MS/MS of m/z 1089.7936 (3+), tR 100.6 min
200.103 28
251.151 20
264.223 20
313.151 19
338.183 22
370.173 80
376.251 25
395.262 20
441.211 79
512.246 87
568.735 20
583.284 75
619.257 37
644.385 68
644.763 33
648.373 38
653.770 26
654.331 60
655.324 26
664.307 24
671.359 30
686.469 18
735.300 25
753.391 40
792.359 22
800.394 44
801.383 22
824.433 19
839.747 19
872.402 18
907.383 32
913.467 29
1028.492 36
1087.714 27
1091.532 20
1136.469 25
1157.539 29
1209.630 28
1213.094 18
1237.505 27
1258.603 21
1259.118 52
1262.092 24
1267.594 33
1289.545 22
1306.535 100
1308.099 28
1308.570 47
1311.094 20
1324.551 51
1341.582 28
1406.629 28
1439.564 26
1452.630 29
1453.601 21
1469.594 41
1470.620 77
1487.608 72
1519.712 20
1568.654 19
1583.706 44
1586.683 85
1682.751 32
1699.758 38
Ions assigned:
264.223	y2
395.262	y3
800.394	y6
913.467	y7
1028.492	y8
1157.539	y9
1439.564	y11
251.151	b2
338.183	b3
664.307	b6
907.383	b8
1136.469	b10
568.735	b10^2
1237.505	b11
619.257	b11^2
1324.551	b12
1487.608	b13
1586.683	b14
1699.758	b15
1341.582	y11-H3PO4
1470.620	y12-H3PO4
1583.706	y13-H3PO4
792.359	y13-H3PO4^2
1306.535	b12-H2O
653.770	b12-H2O^2
1469.594	b13-H2O
735.300	b13-H2O^2
1568.654	b14-H2O
1453.601	b25-H3PO4^2
Suggested sequence: HLSPNDNENDTSYVIES[Phospho]DEDLEM[Oxidation]EMLK[Label:2H(4)] (high)
Modified residues: phosphorylation on S17, oxidation on M23 and a SILAC label on K27
Formula: C131H200[2H]4N33O58PS2
Explained intensity: 46%
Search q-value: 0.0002
Species: Homo sapiens
Precursor neutral mass: 3266.359 Da
Residues the ladder does not order: H1-L2, P4-D6, N7-E8, N9-D10, S17-D18, E22-E24, L26-K27

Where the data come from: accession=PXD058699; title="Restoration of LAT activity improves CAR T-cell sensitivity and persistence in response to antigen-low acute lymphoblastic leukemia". Species sampled: Homo sapiens. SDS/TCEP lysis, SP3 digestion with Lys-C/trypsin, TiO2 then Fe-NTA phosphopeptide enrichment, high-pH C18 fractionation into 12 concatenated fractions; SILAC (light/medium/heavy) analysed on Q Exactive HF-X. Sample conditions: strain: Jurkat (CD22BBz CAR clone) co-incubated with NALM6; material: cells; time: 15 min co-incubation; extract: phosphopeptides (TiO2 and Fe-NTA enrichment); fraction: high pH fraction 11. Digestion was done with trypsin. How were the spectra acquired? On Q Exactive HF-X, using HCD.